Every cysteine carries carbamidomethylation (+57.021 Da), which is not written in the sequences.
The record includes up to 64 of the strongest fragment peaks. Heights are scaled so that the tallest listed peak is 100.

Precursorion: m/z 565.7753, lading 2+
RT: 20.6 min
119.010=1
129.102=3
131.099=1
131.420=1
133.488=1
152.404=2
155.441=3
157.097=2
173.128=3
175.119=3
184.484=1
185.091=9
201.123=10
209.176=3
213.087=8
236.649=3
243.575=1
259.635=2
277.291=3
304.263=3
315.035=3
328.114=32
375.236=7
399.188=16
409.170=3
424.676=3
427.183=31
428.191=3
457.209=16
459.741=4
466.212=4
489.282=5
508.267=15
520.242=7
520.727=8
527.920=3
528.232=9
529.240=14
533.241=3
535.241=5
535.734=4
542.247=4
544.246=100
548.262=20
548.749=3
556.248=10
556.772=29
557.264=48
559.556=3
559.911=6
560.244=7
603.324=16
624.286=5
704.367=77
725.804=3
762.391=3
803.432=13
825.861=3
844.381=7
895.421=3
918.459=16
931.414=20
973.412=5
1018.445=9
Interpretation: DPDVTNNSIR, 99%
Theoretical neutral mass: 1129.5364 Da | Precursor error: -0.3 ppm | Intensity explained: 53% | Stretches of unproven order: S8-I9
Assignments:
173.13,internal VT-CO
175.12,y1
185.09,a2
201.12,internal VT
213.09,b2
328.11,b3
375.24,y3
399.19,a4
409.17,b4-H2O
427.18,b4
459.74,y8(2+)
489.28,y4
508.27,y9(2+)
528.23,b5
556.77,precursor-H2O(2+)
557.26,precursor-NH3(2+)
603.32,y5
704.37,y6
803.43,y7
918.46,y8

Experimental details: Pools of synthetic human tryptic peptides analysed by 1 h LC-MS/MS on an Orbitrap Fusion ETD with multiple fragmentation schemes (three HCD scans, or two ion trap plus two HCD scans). Sample details: run type: standard. MS2 fragmentation method: HCD. The sample consists of synthetic peptides.